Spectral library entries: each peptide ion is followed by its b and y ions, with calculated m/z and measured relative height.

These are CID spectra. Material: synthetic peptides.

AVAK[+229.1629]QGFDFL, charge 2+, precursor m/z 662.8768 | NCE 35
#1 279.170: 80 y2
#2 364.237: 10 b5^2
#3 394.197: 40 y3
#4 466.282: 40 b7^2
#5 523.795: 160 b8^2
#6 541.266: 70 y4
#7 542.305: 110 y7^2
#8 577.824: 190 y8^2
#9 597.329: 999 b9^2
#10 598.287: 569 y5
#11 599.408: 310 b4
#12 627.358: 40 y9^2
#13 726.346: 150 y6
#14 727.466: 250 b5
#15 784.488: 70 b6
#16 931.556: 170 b7
#17 1046.583: 110 b8
#18 1083.604: 30 y7
#19 1154.641: 30 y8

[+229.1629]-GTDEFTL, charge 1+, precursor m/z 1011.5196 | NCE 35
#1 287.192: 10 b1
#2 388.239: 70 b2
#3 503.266: 999 b3
#4 624.288: 20 y5
#5 632.309: 649 b4
#6 725.335: 20 y6
#7 779.377: 649 b5
#8 880.425: 539 b6

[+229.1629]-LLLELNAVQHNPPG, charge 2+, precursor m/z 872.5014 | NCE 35
#1 270.145: 70 y3
#2 343.254: 30 b1
#3 384.188: 20 y4
#4 456.338: 30 b2
#5 521.247: 20 y5
#6 569.422: 20 b3
#7 649.305: 20 y6
#8 680.911: 90 b10^2
#9 698.465: 50 b4
#10 737.933: 999 b11^2
#11 748.374: 340 y7
#12 786.459: 120 b12^2
#13 811.549: 40 b5
#14 819.411: 30 y8
#15 834.985: 40 b13^2
#16 925.592: 20 b6
#17 933.454: 20 y9
#18 996.629: 50 b7
#19 1046.538: 20 y10
#20 1095.698: 90 b8
#21 1175.580: 20 y11
#22 1223.756: 100 b9
#23 1288.664: 20 y12
#24 1360.815: 50 b10
#25 1401.749: 20 y13
#26 1474.858: 300 b11

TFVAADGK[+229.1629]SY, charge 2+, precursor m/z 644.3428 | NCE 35
#1 249.123: 200 b2
#2 269.113: 70 y2
#3 348.192: 230 b3
#4 399.713: 20 y5^2
#5 419.229: 160 b4
#6 435.232: 60 y6^2
#7 470.750: 90 y7^2
#8 490.266: 200 b5
#9 510.290: 739 b8^2
#10 520.285: 669 y8^2
#11 553.806: 999 b9^2
#12 593.819: 60 y9^2
#13 605.293: 410 b6
#14 626.371: 360 y3
#15 662.314: 40 b7
#16 683.393: 480 y4
#17 798.419: 669 y5
#18 869.457: 490 y6
#19 940.494: 529 y7
#20 1019.572: 130 b8
#21 1039.562: 130 y8

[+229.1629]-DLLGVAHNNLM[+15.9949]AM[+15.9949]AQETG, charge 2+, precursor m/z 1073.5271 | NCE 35
#1 345.197: 353 b1
#2 458.281: 235 b2
#3 571.365: 470 b3
#4 582.322: 176 b9^2
#5 628.387: 470 b4
#6 638.864: 235 b10^2
#7 652.261: 59 y6
#8 712.382: 235 b11^2
#9 723.298: 118 y7
#10 727.455: 999 b5
#11 747.900: 588 b12^2
#12 788.348: 59 y15^2
#13 798.492: 940 b6
#14 821.418: 588 b13^2
#15 856.937: 529 b14^2
#16 870.333: 118 y8
#17 901.432: 59 y17^2
#18 920.966: 588 b15^2
#19 935.551: 705 b7
#20 983.417: 59 y9
#21 985.487: 940 b16^2
#22 1036.011: 294 b17^2
#23 1049.594: 411 b8
#24 1163.637: 411 b9
#25 1211.503: 118 y11
#26 1276.721: 823 b10
#27 1348.562: 294 y12
#28 1419.599: 294 y13
#29 1423.756: 529 b11
#30 1494.794: 353 b12
#31 1575.689: 176 y15
#32 1641.829: 118 b13
#33 1712.866: 118 b14
#34 1801.857: 176 y17

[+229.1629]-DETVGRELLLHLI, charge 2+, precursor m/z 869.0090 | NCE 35
#1 345.197: 70 b1
#2 382.245: 10 y3
#3 474.240: 30 b2
#4 495.329: 20 y4
#5 503.824: 10 y8^2
#6 508.764: 10 b7^2
#7 565.306: 20 b8^2
#8 575.287: 20 b3
#9 608.413: 20 y5
#10 621.848: 60 b9^2
#11 674.356: 20 b4
#12 678.390: 160 b10^2
#13 696.914: 50 y12^2
#14 721.497: 20 y6
#15 731.377: 10 b5
#16 746.920: 999 b11^2
#17 803.462: 609 b12^2
#18 850.540: 90 y7
#19 887.478: 20 b6
#20 1006.641: 10 y8
#21 1016.521: 20 b7
#22 1063.662: 20 y9
#23 1129.605: 30 b8
#24 1162.731: 20 y10
#25 1242.689: 80 b9
#26 1263.778: 30 y11
#27 1355.773: 170 b10
#28 1392.821: 40 y12

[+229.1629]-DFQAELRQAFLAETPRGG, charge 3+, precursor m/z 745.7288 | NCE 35
#1 345.197: 60 b1
#2 386.215: 30 y4
#3 487.262: 140 y5
#4 492.266: 20 b2
#5 545.298: 80 b7^2
#6 609.327: 20 b8^2
#7 616.305: 30 y6
#8 620.324: 70 b3
#9 644.846: 40 b9^2
#10 651.849: 40 y12^2
#11 687.342: 100 y7
#12 691.361: 110 b4
#13 708.391: 999 y13^2
#14 718.380: 90 b10^2
#15 774.922: 120 b11^2
#16 800.426: 70 y8
#17 808.431: 30 y15^2
#18 810.441: 150 b12^2
#19 820.404: 370 b5
#20 872.460: 30 y16^2
#21 874.962: 430 b13^2
#22 925.486: 130 b14^2
#23 933.488: 50 b6
#24 945.995: 220 y17^2
#25 947.495: 110 y9
#26 974.012: 20 b15^2
#27 1018.532: 60 y10
#28 1146.590: 60 y11

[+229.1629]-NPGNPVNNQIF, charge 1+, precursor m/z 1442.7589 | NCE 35
#1 441.266: 10 b2
#2 498.287: 20 b3
#3 612.330: 450 b4
#4 709.383: 60 b5
#5 808.451: 260 b6
#6 831.436: 140 y7
#7 922.494: 200 b7
#8 945.479: 20 y8
#9 1036.537: 250 b8
#10 1099.553: 999 y10
#11 1164.596: 759 b9
#12 1277.680: 959 b10

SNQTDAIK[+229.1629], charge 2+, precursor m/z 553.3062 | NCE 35
#1 202.082: 20 b2
#2 330.141: 60 b3
#3 338.216: 10 y4^2
#4 376.276: 999 y1
#5 388.739: 10 y5^2
#6 431.188: 90 b4
#7 452.769: 230 y6^2
#8 489.360: 360 y2
#9 509.790: 30 y7^2
#10 546.215: 130 b5
#11 560.397: 140 y3
#12 617.253: 170 b6
#13 675.424: 140 y4
#14 730.337: 420 b7
#15 776.472: 230 y5
#16 904.530: 50 y6

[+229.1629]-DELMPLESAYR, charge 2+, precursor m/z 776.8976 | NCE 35
#1 338.182: 10 y2
#2 345.197: 280 b1
#3 409.219: 80 y3
#4 474.240: 450 b2
#5 496.251: 430 y4
#6 587.324: 569 b3
#7 625.294: 40 y5
#8 718.364: 999 b4
#9 738.378: 30 y6
#10 815.417: 40 b5
#11 835.431: 739 y7
#12 928.501: 140 b6
#13 966.471: 320 y8
#14 1057.544: 310 b7
#15 1079.555: 340 y9
#16 1144.576: 60 b8
#17 1208.598: 240 y10
#18 1215.613: 90 b9
#19 1378.676: 100 b10

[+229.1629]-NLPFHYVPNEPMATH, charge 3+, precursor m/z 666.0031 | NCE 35
#1 230.105: 10 y4^2
#2 257.124: 20 y2
#3 344.213: 10 b1
#4 419.742: 619 b5^2
#5 448.700: 40 y8^2
#6 457.297: 40 b2
#7 459.202: 10 y4
#8 498.234: 10 y9^2
#9 501.274: 999 b6^2
#10 550.808: 919 b7^2
#11 554.350: 10 b3
#12 556.255: 90 y5
#13 599.335: 40 b8^2
#14 648.296: 130 y11^2
#15 656.356: 30 b9^2
#16 685.297: 10 y6
#17 701.418: 170 b4
#18 720.877: 160 b10^2
#19 721.830: 70 y12^2
#20 770.356: 10 y13^2
#21 799.340: 20 y7
#22 826.898: 10 y14^2
#23 834.924: 50 b12^2
#24 838.477: 50 b5
#25 870.443: 100 b13^2
#26 896.393: 629 y8
#27 920.966: 160 b14^2
#28 995.461: 100 y9
#29 1001.541: 20 b6
#30 1100.609: 60 b7
#31 1158.525: 60 y10

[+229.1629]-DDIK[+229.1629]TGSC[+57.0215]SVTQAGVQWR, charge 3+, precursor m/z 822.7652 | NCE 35
#1 345.197: 175 b1
#2 358.696: 35 y6^2
#3 361.198: 35 y2
#4 460.224: 438 b2
#5 465.787: 123 b4^2
#6 473.249: 35 y8^2
#7 489.257: 105 y3
#8 516.310: 70 b5^2
#9 522.783: 18 y9^2
#10 544.821: 105 b6^2
#11 573.308: 88 b3
#12 588.325: 158 y4
#13 645.347: 315 y5
#14 646.314: 123 y11^2
#15 668.353: 193 b8^2
#16 689.830: 53 y12^2
#17 711.869: 368 b9^2
#18 716.384: 298 y6
#19 718.341: 70 y13^2
#20 761.403: 403 b10^2
#21 768.865: 70 y14^2
#22 811.927: 105 b11^2
#23 844.442: 158 y7
#24 875.956: 368 b12^2
#25 911.474: 315 b13^2
#26 930.566: 88 b4
#27 939.985: 350 b14^2
#28 945.490: 491 y8
#29 947.494: 210 y15^2
#30 989.519: 245 b15^2
#31 1004.036: 999 y16^2
#32 1031.614: 35 b5
#33 1044.558: 193 y9
#34 1053.549: 263 b16^2
#35 1061.549: 280 y17^2
#36 1088.635: 18 b6
#37 1131.591: 210 y10
#38 1146.588: 245 b17^2
#39 1175.667: 18 b7
#40 1291.621: 53 y11
#41 1378.653: 53 y12
#42 1435.675: 70 y13
#43 1536.722: 70 y14